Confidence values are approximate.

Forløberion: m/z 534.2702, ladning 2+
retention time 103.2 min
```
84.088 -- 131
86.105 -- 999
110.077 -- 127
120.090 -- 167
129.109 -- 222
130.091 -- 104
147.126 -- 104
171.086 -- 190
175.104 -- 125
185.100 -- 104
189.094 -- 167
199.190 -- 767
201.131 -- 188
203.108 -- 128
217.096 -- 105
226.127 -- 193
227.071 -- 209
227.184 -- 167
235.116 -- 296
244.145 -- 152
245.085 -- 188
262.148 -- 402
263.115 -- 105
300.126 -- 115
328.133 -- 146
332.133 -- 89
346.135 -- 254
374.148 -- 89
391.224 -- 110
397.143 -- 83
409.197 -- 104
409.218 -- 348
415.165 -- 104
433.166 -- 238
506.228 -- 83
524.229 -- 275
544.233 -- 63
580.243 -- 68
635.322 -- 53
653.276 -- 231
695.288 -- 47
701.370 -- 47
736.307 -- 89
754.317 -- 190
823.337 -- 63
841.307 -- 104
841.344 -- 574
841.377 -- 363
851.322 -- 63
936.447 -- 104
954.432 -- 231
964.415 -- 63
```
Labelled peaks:
524.229,y4
653.276,y5 +E
754.317,y6 +T
841.344,y7 +S
954.432,y8 +L
736.307,y6-H2O
823.337,y7-H2O
ID: LLSTEDFDK
Assignment confidence: 99%
Mods: none
Share of listed intensity explained: 17%
Bond coverage: 5 of 8
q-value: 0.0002
Protein: Fumarate hydratase class II (fumA, Q9RNG1)
Location: 443-451
Organism: Helicobacter pylori

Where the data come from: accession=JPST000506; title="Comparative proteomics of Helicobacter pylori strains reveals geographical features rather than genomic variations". Recorded for this sample: organism: Helicobacter pylori. Digest: trypsin.